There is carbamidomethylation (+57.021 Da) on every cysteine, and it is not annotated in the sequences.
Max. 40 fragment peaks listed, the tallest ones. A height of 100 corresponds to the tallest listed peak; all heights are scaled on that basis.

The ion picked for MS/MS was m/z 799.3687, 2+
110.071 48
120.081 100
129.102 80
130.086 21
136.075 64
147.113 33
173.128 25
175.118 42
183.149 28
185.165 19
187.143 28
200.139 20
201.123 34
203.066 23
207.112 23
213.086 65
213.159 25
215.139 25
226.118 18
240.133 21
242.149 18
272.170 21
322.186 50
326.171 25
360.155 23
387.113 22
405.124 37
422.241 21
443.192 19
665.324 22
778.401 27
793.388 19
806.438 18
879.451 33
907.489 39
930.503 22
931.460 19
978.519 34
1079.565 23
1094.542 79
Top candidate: DSSDVSQTLLDDFR (confidence 99%)
Modifications: none; Formula: C66H104N18O28; Calculated monoisotopic mass: 1596.7267 Da; Precursor error: -2.4 ppm; Protein: WD repeat and FYVE domain-containing protein 3 (Wdfy3, Q6VNB8); Protein's organism: Mus musculus
Fragment annotation:
110.071 48 n/a
120.081 100 Imm-F
129.102 80 n/a
130.086 21 n/a
136.075 64 n/a
147.113 33 n/a
173.128 25 n/a
175.118 42 y1
183.149 28 n/a
185.165 19 n/a
187.143 28 n/a
200.139 20 n/a
201.123 34 n/a
203.066 23 b2
207.112 23 n/a
213.086 65 n/a
213.159 25 n/a
215.139 25 n/a
226.118 18 n/a
240.133 21 n/a
242.149 18 n/a
272.170 21 n/a
322.186 50 y2
326.171 25 n/a
360.155 23 n/a
387.113 22 b4-H2O
405.124 37 b4
422.241 21 n/a
443.192 19 n/a
665.324 22 y5
778.401 27 y6
793.388 19 n/a
806.438 18 n/a
879.451 33 y7
907.489 39 n/a
930.503 22 n/a
931.460 19 n/a
978.519 34 n/a
1079.565 23 n/a
1094.542 79 y9

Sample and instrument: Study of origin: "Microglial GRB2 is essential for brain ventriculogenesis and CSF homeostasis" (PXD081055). The sample analysed here came from Mus musculus. Conditions of this sample: material: whole brain; genotype: wild type (Grb2 fl/fl control). Protease used: trypsin. Fragment spectra were generated by HCD and measured on Q Exactive Plus.